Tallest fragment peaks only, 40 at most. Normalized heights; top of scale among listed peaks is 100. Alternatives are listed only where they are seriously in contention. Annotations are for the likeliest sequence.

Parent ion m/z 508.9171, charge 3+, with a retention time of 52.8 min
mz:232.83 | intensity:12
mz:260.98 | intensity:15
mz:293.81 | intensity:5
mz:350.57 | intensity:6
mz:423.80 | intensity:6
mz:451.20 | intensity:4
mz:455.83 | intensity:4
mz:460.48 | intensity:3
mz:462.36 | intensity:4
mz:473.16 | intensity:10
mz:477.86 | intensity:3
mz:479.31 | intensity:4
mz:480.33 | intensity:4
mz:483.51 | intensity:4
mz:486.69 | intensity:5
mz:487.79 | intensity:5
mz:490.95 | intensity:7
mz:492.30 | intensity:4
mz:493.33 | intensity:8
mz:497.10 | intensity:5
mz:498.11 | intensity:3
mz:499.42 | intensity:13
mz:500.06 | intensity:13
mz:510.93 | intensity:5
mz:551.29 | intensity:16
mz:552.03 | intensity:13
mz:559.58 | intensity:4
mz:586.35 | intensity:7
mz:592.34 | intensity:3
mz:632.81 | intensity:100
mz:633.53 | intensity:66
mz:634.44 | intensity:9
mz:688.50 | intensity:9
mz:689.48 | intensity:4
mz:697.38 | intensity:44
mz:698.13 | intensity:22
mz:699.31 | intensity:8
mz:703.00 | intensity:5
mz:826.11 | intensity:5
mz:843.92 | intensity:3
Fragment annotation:
  586.35 y(5)
  551.29 y(10)²⁺
  632.81 y(11)²⁺ +Y
  697.38 y(12)²⁺ +E
  260.98 b(2) +ME
  510.93 b(4) +YS
  826.11 b(7) +AED
  688.50 y(12)-H2O²⁺
  232.83 a(2)
  499.42 y(4) or y(9)-NH3²⁺
Sequence: MEYSAEDISPVRK - 99%
Mods: none | Molecular formula: C65H105N17O23S | Precursor mass error: +0.3 ppm | Explained intensity: 48% | Protein match: Trigger factor (tig, A0ABQ0E9B9) | Protein positions: 1-13 | Organism: Desulfovibrio falkowii | Measured neutral mass: 1523.729 Da | Order taken from the database: A5-D7, S9-K13

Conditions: The sample is from Desulfovibrio falkowii. Tests whether Desulfovibrio desulfuricans strain G11 fixes CO2 through the reductive glycine pathway. Label-free proteomes of cells grown autotrophically (H2/CO2/sulphate) were compared with cells grown heterotrophically with added acetate (acetate/H2/CO2/sulphate), in biological replicates; only two heterotrophic runs are in this set. Cell pellets sonicated; 10 µg protein on C18 Empore stage-tip, DTT reduction, alkylation, on-tip trypsin digestion; nanoLC (Magic C18AQ) with LTQ-Orbitrap XL, label-free. Sample conditions: strain: G11 (DSM 7057); material: cells; medium: heterotrophic (acetate/H2/CO2/sulphate); time: late exponential phase. Digested with trypsin. For these spectra the fragmentation method was CID. Fragments were measured at unit resolution, so match them within 0.5 m/z.